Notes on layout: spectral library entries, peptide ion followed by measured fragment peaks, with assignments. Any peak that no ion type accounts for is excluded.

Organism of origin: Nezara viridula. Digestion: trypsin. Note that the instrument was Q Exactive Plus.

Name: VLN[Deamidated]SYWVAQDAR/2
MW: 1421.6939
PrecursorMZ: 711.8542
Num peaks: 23
136.08 197 Y immonium
159.09 51 W immonium
175.12 87 y1
185.16 792 a2
213.16 310 b2
246.16 388 y2
316.15 46 int. LN[Deamidated]S
348.12 94 int. N[Deamidated]SY-H2O
350.15 68 int. YW
361.18 84 y3
366.13 81 int. N[Deamidated]SY
415.22 39 b4
489.24 109 y4
552.21 58 int. N[Deamidated]SYW
560.28 641 y5
659.35 572 y6
662.32 76 y11++
736.36 64 a6
764.35 41 b6
845.42 611 y7
1008.49 415 y8
1095.52 174 y9
1210.55 999 y10
Estimated confidence: secure

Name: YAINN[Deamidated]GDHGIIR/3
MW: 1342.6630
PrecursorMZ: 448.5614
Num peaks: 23
110.07 45 H immonium
136.08 999 Y immonium
157.13 215 int. AI-CO
175.12 113 y1
185.13 63 int. AI
207.11 487 a2
228.13 38 int. IN
235.11 201 b2
288.20 38 y2
298.19 78 y5++
384.21 137 y7++
441.72 233 y8++
458.31 125 y4
489.74 65 y9-H2O++
490.23 140 y9-NH3++
498.75 304 y9++
546.78 47 y10-NH3++
555.29 112 y10++
590.81 62 y11++
595.37 130 y5
767.41 82 y7
882.44 155 y8
996.48 127 y9
Estimated confidence: secure

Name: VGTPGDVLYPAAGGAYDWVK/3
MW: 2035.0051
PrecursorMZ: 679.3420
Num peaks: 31
141.10 330 int. PA-CO
147.11 135 y1
159.09 142 W immonium
169.10 468 int. PA
240.13 253 b3-H2O
246.18 89 y2
258.14 128 b3
270.11 275 int. PGD
297.15 75 int. PAAG
369.18 243 int. PGDV
432.26 229 y3
482.26 251 int. PGDVL
509.24 180 b6-H2O
527.25 77 b6
547.29 181 y4
567.78 492 y11++
608.30 177 b7-H2O
626.31 102 b7
645.32 256 int. PGDVLY
710.35 330 y5
721.39 472 b8-H2O
739.40 252 b8
781.39 136 y6
838.41 367 y7
884.45 666 b9-H2O
895.43 999 y8
902.46 352 b9
966.47 722 y9
1037.50 368 y10
1070.55 89 b11
1134.56 615 y11
Estimated confidence: secure

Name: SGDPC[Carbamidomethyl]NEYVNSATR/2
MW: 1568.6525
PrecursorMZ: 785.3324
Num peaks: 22
136.08 75 Y immonium
145.06 28 b2
175.12 29 y1
230.10 86 int. PC[Carbamidomethyl]-CO
258.09 197 int. PC[Carbamidomethyl]
260.09 72 b3
347.20 30 y3
372.13 35 int. PC[Carbamidomethyl]N
434.23 94 y4
501.18 89 int. PC[Carbamidomethyl]NE
517.17 29 b5
548.28 295 y5
614.19 35 b6-NH3
655.79 999 y11++
704.79 32 y12-NH3++
743.23 85 b7-NH3
760.26 57 b7
810.41 428 y7
939.45 222 y8
1053.50 301 y9
1213.53 126 y10
1310.58 88 y11
Estimated confidence: secure

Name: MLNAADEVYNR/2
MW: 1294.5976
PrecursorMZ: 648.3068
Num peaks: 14
104.05 404 M immonium
158.09 132 y1-NH3
175.12 100 y1
186.09 144 int. NA
217.14 999 a2
245.13 277 b2
359.17 316 b3
452.22 257 y3
551.29 193 y4
680.33 274 y5
795.36 547 y6
866.40 631 y7
937.43 355 y8
1051.48 695 y9
Estimated confidence: secure